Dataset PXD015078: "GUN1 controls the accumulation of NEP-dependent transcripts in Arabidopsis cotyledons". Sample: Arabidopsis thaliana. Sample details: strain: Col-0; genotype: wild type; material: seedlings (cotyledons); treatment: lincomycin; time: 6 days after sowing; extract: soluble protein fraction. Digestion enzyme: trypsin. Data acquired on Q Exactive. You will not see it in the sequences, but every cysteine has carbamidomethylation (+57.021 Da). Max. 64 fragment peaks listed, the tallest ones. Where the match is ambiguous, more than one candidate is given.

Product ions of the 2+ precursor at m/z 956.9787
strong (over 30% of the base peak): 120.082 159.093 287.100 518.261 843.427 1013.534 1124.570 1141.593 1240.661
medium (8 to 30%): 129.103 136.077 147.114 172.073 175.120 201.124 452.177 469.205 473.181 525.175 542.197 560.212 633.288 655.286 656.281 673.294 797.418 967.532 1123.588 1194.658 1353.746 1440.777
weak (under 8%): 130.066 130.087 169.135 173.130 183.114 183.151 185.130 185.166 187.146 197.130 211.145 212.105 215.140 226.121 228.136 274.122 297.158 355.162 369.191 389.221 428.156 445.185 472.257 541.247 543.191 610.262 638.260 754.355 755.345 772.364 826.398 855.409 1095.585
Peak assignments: 175.120 (y1 +R) | 389.221 (y3 +VS[+27.9949]) | 518.261 (y4 +E) | 633.288 (y5 +D) | 843.427 (y7 +PI) | 1013.534 (y9 +GL) | 1141.593 (y10 +Q) | 1240.661 (y11 +V) | 1353.746 (y12 +I) | 1440.777 (y13 +S) | 172.073 (b2 +NG) | 287.100 (b3 +D) | 473.181 (b4 +W) | 560.212 (b5 +S) | 673.294 (b6 +I) | 772.364 (b7 +V) | 826.398 (y7-NH3) | 1123.588 (y10-H2O) | 1124.570 (y10-NH3) | 543.191 (b5-NH3) | 655.286 (b6-H2O) | 754.355 (b7-H2O) | 755.345 (b7-NH3) | 445.185 (a4) | 173.130 (int SI-CO) | 183.114 (int SI-H2O) | 183.151 (int LP-CO) | 201.124 (int SI) | 211.145 (int LP) | 228.136 (int VQ) | 274.122 (int WS) | 159.093 (immonium W)
First choice: NGDWSIVQGLPIDEVS[+27.9949]R, very likely
Mods: formylation on S16
Formula: C83H129N23O29
Explained intensity: 71%
Cleavages seen: 12 of 16
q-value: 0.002
Measured neutral mass: 1911.943 Da